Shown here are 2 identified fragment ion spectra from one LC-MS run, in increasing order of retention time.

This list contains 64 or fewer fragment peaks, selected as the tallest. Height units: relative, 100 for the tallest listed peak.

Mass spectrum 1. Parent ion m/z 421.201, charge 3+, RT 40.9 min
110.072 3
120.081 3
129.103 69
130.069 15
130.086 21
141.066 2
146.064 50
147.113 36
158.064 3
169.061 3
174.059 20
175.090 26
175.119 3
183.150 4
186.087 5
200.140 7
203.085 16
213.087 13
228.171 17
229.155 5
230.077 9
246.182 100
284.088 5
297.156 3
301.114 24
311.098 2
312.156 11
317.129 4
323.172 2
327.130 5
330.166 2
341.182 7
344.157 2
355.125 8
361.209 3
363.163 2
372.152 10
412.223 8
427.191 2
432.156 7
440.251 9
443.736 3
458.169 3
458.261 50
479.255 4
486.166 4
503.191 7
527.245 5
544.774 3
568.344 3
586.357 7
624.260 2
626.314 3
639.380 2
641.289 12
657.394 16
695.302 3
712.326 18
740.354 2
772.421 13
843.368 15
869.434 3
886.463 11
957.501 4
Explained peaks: 147.113 y1 | 246.182 y2 | 361.209 y3 | 458.261 y4 | 586.357 y5 | 657.394 y6 | 772.421 y7 | 886.463 y8 | 443.736 y8^2 | 957.501 y9 | 479.255 y9^2 | 544.774 y10^2 | 174.059 b1 | 129.103 y1-18 | 130.086 y1-17 | 228.171 y2-18 | 229.155 y2-17 | 440.251 y4-18 | 568.344 y5-18 | 639.380 y6-18 | 869.434 y8-17 | 146.064 a1 | 175.090 int(MA-28) | 186.087 int(AN) | 200.140 int(AK) | 203.085 int(MA) | 213.087 int(PD) | 230.077 int(ND) | 301.114 int(AND) | 312.156 int(PDV) | 317.129 int(MAN) | 341.182 int(KPD) | 372.152 int(ANDA) | 412.223 int(DAKP) | 432.156 int(MAND)
Rank 1: [Acetyl]-MMANDAKPDVK
P(correct): 0.99
Next best: none

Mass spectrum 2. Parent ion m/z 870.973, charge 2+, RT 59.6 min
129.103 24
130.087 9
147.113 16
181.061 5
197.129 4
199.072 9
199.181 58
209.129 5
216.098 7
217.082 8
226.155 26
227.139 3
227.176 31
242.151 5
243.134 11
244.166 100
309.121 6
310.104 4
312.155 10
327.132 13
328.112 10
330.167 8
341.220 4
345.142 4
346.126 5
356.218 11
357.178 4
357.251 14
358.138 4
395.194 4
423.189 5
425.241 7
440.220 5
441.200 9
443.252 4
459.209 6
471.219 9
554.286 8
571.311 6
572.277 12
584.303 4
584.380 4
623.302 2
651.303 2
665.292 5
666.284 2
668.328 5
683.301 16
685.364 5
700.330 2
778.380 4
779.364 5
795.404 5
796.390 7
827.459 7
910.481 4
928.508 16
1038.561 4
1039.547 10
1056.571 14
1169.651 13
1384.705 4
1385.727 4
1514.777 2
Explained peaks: 147.113 y1 | 244.166 y2 | 357.251 y3 | 584.380 y5 | 827.459 y7 | 928.508 y8 | 1056.571 y9 | 1169.651 y10 | 1385.727 y12 | 1514.777 y13 | 227.176 b2 | 356.218 b3 | 443.252 b4 | 1384.705 b12 | 129.103 y1-18 | 130.087 y1-17 | 226.155 y2-18 | 227.139 y2-17 | 1038.561 y9-18 | 1039.547 y9-17 | 425.241 b4-18 | 554.286 b5-18 | 199.181 a2 | 199.072 int(ES-18) | 216.098 int(TN) | 217.082 int(ES) | 242.151 int(IQ) | 243.134 int(IE) | 312.155 int(IES-18) | 327.132 int(TNE-18) | 328.112 int(ESQ[Deamidated]-18) | 330.167 int(IES) | 341.220 int(NLI) | 345.142 int(TNE) | 346.126 int(ESQ[Deamidated]) | 357.178 int(ENL) | 358.138 int(NEN) | 459.209 int(IESQ[Deamidated]) | 471.219 int(NENL)
Rank 1: LIESQ[Deamidated]IQTNENLIPK
P(correct): 0.99
Next best: none

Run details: This sample is of Homo sapiens origin. The digest was prepared with trypsin. Fragmentation was done with HCD.